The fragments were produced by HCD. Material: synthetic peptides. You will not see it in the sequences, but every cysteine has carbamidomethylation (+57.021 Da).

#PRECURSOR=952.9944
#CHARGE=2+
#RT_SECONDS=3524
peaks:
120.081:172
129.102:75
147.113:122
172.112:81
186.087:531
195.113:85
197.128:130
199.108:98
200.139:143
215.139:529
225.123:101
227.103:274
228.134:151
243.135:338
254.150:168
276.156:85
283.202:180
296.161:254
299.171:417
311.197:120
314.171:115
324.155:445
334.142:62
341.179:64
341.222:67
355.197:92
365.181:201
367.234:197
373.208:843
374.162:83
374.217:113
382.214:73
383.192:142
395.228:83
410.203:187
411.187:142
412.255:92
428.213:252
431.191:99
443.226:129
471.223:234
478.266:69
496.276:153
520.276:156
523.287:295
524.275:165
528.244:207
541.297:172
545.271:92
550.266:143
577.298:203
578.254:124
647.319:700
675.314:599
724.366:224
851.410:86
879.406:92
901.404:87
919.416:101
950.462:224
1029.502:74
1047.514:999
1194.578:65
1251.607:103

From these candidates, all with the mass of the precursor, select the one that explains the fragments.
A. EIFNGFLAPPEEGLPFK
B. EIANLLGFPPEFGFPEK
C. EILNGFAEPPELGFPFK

Answer: B (EIANLLGFPPEFGFPEK).

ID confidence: confident, 99%
Peak assignments:
| m/z | ion |
|---|---|
| 1047.514 | y9 |
| 373.208 | y3 |
| 675.314 | internal PPEFGF |
| 186.087 | internal AN |
| 215.139 | a2 |
| 324.155 | internal PPE |
| 299.171 | internal IAN |
| 243.135 | b2 |
| 523.287 | b5-H2O |
| 227.103 | internal PE |
| 296.161 | b3-H2O |
| 428.213 | b4 |
| 471.223 | internal FPPE |
| 950.462 | y8 |
| 724.366 | y6 |
| 528.244 | internal PPEFG |
| 577.298 | y5 |
| 410.203 | b4-H2O |
| 120.081 | immonium F |
| 541.297 | b5 |
| 524.275 | b5-NH3 |
| 520.276 | y4 |
| 228.134 | internal NL |
| 200.139 | internal NL-CO |
| 411.187 | b4-NH3 |
| 147.113 | y1 |
| 314.171 | b3 |
| 1251.607 | y11 |
| 225.123 | b2-H2O |
| 431.191 | internal PEFG |
| 199.108 | internal PE-CO |
| 412.255 | internal IANL |
| 355.197 | y3-H2O |
| 195.113 | internal PP |
| 276.156 | y2 |
| 129.102 | y1-H2O |
| 1029.502 | y9-H2O |
| 1194.578 | y10 |
| 334.142 | internal EFG |